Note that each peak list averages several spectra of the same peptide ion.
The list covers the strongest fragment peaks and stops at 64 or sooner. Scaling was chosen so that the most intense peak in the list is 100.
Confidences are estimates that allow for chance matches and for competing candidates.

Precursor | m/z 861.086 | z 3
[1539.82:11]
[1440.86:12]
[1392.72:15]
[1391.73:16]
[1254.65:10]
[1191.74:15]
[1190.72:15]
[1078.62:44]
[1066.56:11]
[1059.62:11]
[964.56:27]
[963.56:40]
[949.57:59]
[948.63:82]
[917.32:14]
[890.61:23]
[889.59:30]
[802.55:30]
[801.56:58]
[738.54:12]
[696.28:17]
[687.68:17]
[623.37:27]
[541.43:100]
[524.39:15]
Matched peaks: 541.43 (y5), 801.56 (y7), 948.63 (y8), 1190.72 (y10), 963.56 (b9), 1391.73 (b13), 696.28 (b13^2), 524.39 (y5-17), 1059.62 (y9-18), 687.68 (b13-18^2), 802.55 (y7 13C), 949.57 (y8 13C), 964.56 (b9 13C), 1392.72 (b13 13C)
Call: LLNPHAAMDPDSELEFEMPGVLR
Confidence in the match: low
Also possible: -

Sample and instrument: The sample derives from Zea mays. Fragmentation method: HCD. MS2 resolution: low (0.5 m/z tolerance).